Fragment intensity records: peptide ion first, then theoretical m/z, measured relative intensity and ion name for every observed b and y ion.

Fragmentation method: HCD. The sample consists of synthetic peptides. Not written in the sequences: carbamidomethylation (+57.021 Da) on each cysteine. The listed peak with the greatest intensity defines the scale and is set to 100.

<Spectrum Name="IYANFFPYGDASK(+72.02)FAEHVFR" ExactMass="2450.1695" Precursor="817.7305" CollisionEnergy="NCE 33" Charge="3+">
<masses>848.410 905.463 277.155 1435.696 1695.812 1192.611 758.394 921.944 558.315 1263.648 1598.760 322.187 1105.579 799.884 687.357 175.119 718.352 421.256 1378.675 348.192 609.303 632.328 462.235 596.809 689.841 553.293 1088.018 1842.881 756.372 453.235 279.661 379.701 1052.500</masses>
<heights>100.00 51.27 50.93 48.80 48.78 38.94 36.67 33.96 33.52 32.84 23.55 22.95 20.76 20.61 20.01 18.24 16.26 15.08 14.84 11.59 7.26 6.61 6.16 4.18 3.09 2.55 1.74 1.69 1.52 1.21 1.19 1.16 1.07</heights>
<assignment>"y14(2+)" "y7" "b2" "y12" "y14" "y9" "y6" "y15(2+)" "y4" "y10" "y13" "y2" "y8" "y13(2+)" "y5" "y1" "y12(2+)" "y3" "y11" "b3" "b5" "y10(2+)" "b4" "y9(2+)" "y11(2+)" "y8(2+)" "y18(2+)" "y15" "b6" "y7(2+)" "y4(2+)" "y6(2+)" "y17(2+)"</assignment>
</Spectrum>

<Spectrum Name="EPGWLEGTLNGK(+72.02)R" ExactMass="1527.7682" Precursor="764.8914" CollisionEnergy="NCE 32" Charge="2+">
<masses>817.453 946.495 1059.579 175.119 659.383 432.257 284.124 546.299 760.431 1302.680 583.287 470.203 227.103 1245.659 700.370 375.235</masses>
<heights>100.00 91.99 75.93 46.75 30.35 20.89 20.26 16.55 11.59 10.41 7.76 7.23 5.88 4.31 4.02 2.36</heights>
<assignment>"y7" "y8" "y9" "y1" "y5" "y3" "b3" "y4" "y6" "y11" "b5" "b4" "b2" "y10" "y12(2+)" "y2"</assignment>
</Spectrum>

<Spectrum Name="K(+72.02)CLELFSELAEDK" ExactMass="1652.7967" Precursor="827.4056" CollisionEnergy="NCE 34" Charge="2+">
<masses>938.447 1293.657 791.378 1180.573 1051.531 462.219 575.304 262.140 391.182 704.346 147.113 474.238</masses>
<heights>100.00 97.17 81.88 77.98 77.44 69.68 55.32 44.78 29.37 19.14 18.97 2.30</heights>
<assignment>"y8" "y11" "y7" "y10" "y9" "y4" "y5" "y2" "y3" "y6" "y1" "b3"</assignment>
</Spectrum>

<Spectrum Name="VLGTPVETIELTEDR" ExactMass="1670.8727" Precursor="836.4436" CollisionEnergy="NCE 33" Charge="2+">
<masses>1301.658 1105.537 175.119 976.495 213.160 270.181 1204.606 762.363 1459.728 633.320 875.447 290.146 520.236 371.229 419.188</masses>
<heights>100.00 48.95 45.92 36.82 35.40 21.19 19.54 19.15 15.30 12.30 11.88 11.19 8.73 7.50 5.46</heights>
<assignment>"y11" "y9" "y1" "y8" "b2" "b3" "y10" "y6" "y13" "y5" "y7" "y2" "y4" "b4" "y3"</assignment>
</Spectrum>

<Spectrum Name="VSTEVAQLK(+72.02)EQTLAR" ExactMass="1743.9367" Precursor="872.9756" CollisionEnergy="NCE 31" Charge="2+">
<masses>175.119 917.505 1229.685 1030.589 1158.648 717.389 460.288 417.198 359.240 1328.753 246.156 516.266 1285.663 1457.796 515.798 750.401 1028.562 288.155 579.306 785.920 1157.605 459.256</masses>
<heights>100.00 65.23 55.52 42.02 40.21 34.57 31.74 31.05 20.50 14.25 13.84 9.57 7.83 4.87 3.11 2.31 1.89 1.63 1.52 1.50 1.25 0.99</heights>
<assignment>"y1" "y7" "y10" "y8" "y9" "y6" "y4" "b4" "y3" "y11" "y2" "b5" "b11" "y12" "y8(2+)" "b13(2+)" "b9" "b3" "b10(2+)" "b14(2+)" "b10" "y7(2+)"</assignment>
</Spectrum>

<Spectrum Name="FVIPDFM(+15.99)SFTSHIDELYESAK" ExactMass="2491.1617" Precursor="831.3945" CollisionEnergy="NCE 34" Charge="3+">
<masses>247.144 305.182 954.441 147.113 1066.978 597.288 1067.526 1291.616 218.150 1392.664 839.415 1204.584 434.225 710.372 960.938</masses>
<heights>100.00 33.15 26.83 23.19 22.46 20.79 19.38 17.27 16.03 14.95 13.32 12.99 11.34 10.22 6.68</heights>
<assignment>"b2" "y3" "y8" "y1" "y18(2+)" "y5" "y9" "y11" "y2" "y12" "y7" "y10" "y4" "y6" "y16(2+)"</assignment>
</Spectrum>

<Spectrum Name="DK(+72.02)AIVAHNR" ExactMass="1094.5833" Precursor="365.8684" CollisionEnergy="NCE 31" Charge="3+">
<masses>596.326 497.258 298.667 426.221 390.727 175.119 355.209 249.133 316.150 213.614 387.187 289.162 709.410 461.243 490.785 500.271 599.340 780.448 404.222 670.377</masses>
<heights>100.00 86.96 67.63 56.45 49.24 48.24 41.92 32.32 29.44 26.20 25.78 25.32 8.63 8.52 8.41 7.95 2.71 2.08 0.80 0.54</heights>
<assignment>"y5" "y4" "y5(2+)" "y3" "y7(2+)" "y1" "y6(2+)" "y4(2+)" "b2" "y3(2+)" "b3" "y2" "y6" "b8(2+)" "y8(2+)" "b4" "b5" "y7" "b7(2+)" "b6"</assignment>
</Spectrum>

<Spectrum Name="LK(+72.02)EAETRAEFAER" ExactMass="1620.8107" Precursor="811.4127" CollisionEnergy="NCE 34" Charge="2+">
<masses>175.119 590.291 314.207 1447.706 490.251 522.267 1100.558 722.347 443.250 1318.664 754.871</masses>
<heights>100.00 42.21 30.00 29.98 29.03 22.17 22.14 16.99 12.10 6.35 5.60</heights>
<assignment>"y1" "y10(2+)" "b2" "b12" "y8(2+)" "y4" "b9" "y6" "b3" "b11" "y12(2+)"</assignment>
</Spectrum>

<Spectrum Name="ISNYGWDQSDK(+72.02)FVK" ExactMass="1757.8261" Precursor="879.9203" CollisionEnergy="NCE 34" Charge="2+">
<masses>1281.611 1038.510 1224.589 593.366 795.425 923.483 315.166 147.113 1444.674 393.250 201.123 708.393 246.181 478.230 1645.749 722.841 1558.717 721.330</masses>
<heights>100.00 89.84 46.63 39.62 37.01 36.99 34.79 31.71 25.42 22.83 20.31 18.16 11.47 8.85 8.64 5.72 5.58 4.53</heights>
<assignment>"y10" "y8" "y9" "y4" "y6" "y7" "b3" "y1" "y11" "y3" "b2" "y5" "y2" "b4" "y13" "y11(2+)" "y12" "b6"</assignment>
</Spectrum>

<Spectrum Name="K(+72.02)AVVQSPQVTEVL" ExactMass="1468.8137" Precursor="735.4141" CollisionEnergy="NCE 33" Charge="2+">
<masses>371.229 685.388 910.499 231.170 598.356 470.297 272.160 455.753 505.287 1009.568 555.811 132.102 782.441 1239.658 785.440 1110.615 343.198</masses>
<heights>100.00 89.36 85.55 47.09 41.65 35.28 31.79 26.93 25.32 18.36 14.69 13.46 9.95 9.87 8.86 3.89 2.75</heights>
<assignment>"b3" "b6" "b8" "y2" "b5" "b4" "b2" "b8(2+)" "b9(2+)" "b9" "b10(2+)" "y1" "b7" "b11" "y7" "b10" "b6(2+)"</assignment>
</Spectrum>

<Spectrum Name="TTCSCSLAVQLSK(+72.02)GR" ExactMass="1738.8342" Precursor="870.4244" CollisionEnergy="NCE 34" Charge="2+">
<masses>930.537 859.500 760.431 1130.653 175.119 519.289 1043.621 632.373 232.140 203.103 432.257</masses>
<heights>100.00 64.65 56.79 49.00 39.14 38.84 37.45 33.13 22.45 13.29 10.45</heights>
<assignment>"y8" "y7" "y6" "y10" "y1" "y4" "y9" "y5" "y2" "b2" "y3"</assignment>
</Spectrum>

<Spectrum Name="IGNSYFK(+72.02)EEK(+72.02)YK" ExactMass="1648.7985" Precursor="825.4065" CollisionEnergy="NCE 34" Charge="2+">
<masses>1115.562 968.494 768.377 1278.625 510.292 639.335 310.176 1365.657 147.113 1536.722 171.113 285.156 558.285 372.188 1479.700 484.750 639.816</masses>
<heights>100.00 70.95 52.64 38.06 37.57 32.57 22.97 20.94 18.59 17.64 16.91 16.87 8.15 7.88 3.97 2.59 1.92</heights>
<assignment>"y7" "y6" "y5" "y8" "y3" "y4" "y2" "y9" "y1" "y11" "b2" "b3" "y7(2+)" "b4" "y10" "y6(2+)" "y8(2+)"</assignment>
</Spectrum>